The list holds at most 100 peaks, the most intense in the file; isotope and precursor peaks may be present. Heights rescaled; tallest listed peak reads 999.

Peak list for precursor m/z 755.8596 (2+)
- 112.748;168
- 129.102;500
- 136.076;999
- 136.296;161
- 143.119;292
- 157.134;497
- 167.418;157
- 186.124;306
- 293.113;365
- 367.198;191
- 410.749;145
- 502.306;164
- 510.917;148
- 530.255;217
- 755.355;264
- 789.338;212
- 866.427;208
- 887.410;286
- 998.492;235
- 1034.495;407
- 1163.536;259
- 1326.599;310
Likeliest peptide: ALYEFVEEYGKY, firm, 99%
Matched intensity: 59%
Cleavages seen: 6 of 11
Source protein: Uroporphyrinogen decarboxylase (URO-D) domain-containing protein (CPZ25_017860, A0A4P9CBX7)
Residues: 374-385
Protein's organism: Eubacterium maltosivorans
Observed mass: 1509.705 Da
Peaks accounted for: 136.076 -> imm Y; 157.134 -> a2; 1034.495 -> y8; 293.113 -> int YE; 1326.599 -> y10; 186.124 -> int GK; 887.410 -> y7; 1163.536 -> y9; 530.255 -> y4; 367.198 -> y3

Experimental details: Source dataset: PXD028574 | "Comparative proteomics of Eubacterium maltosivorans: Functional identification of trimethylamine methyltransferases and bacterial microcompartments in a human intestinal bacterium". Derived from Eubacterium maltosivorans. Recorded for this sample: material: cells; medium: basal medium with 2.5 g/L peptone and 2.5 g/L yeast extract; treatment: carnitine; dose: 20 mM; time: late exponential phase. Proteolytic enzyme: trypsin. These are HCD spectra acquired on Orbitrap Exploris 480.